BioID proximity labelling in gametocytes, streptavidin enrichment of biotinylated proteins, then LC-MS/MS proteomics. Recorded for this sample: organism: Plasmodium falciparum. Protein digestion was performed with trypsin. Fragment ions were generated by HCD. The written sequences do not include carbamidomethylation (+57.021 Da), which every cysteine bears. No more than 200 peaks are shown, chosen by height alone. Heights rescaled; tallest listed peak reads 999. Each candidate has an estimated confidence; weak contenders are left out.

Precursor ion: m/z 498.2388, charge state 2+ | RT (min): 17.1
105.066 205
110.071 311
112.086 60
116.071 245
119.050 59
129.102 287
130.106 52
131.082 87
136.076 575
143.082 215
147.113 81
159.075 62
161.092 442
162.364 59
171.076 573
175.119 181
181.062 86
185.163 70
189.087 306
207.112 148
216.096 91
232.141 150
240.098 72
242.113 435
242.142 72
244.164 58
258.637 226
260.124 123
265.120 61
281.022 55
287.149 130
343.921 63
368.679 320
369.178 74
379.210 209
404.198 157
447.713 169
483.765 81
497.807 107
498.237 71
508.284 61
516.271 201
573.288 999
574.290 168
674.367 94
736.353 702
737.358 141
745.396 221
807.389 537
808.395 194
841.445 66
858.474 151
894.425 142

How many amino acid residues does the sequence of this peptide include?
It has 9 residues.

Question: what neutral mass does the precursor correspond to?
The value is 994.463 Da, the product of (m/z − 1.00728) and 2.

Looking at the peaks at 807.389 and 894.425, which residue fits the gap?
For a gap of 87.036, the match is serine (S), with residue mass 87.032.

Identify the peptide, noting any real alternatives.
TSAYGHFGR
Certainty: 99%

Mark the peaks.
573.288 y5, 736.353 y6, 136.076 Imm-Y, 171.076 b2-H2O, 807.389 y7, 161.092 a2, 242.113 b3-H2O, 368.679 y6++, 110.071 Imm-H, 189.087 b2, 258.637 y4++, 379.210 y3, 516.271 y4, 808.395 y7 13C, 175.119 y1, 447.713 y8++, 574.290 y5 13C, 404.198 y7++, 232.141 y2, 894.425 y8, 737.358 y6 13C, 287.149 y5++, 260.124 b3, 131.082 internal-SA-CO, 369.178 y6++ 13C, 498.237 parent++, 159.075 internal-SA, 112.086 Imm-R-NH3

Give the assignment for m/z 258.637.
For m/z 258.637, the assignment is y4++: the last 4 residues (HFGR), charge 2+.

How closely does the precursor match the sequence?
We calculate m/z 498.2383, so the error is +1.0 ppm.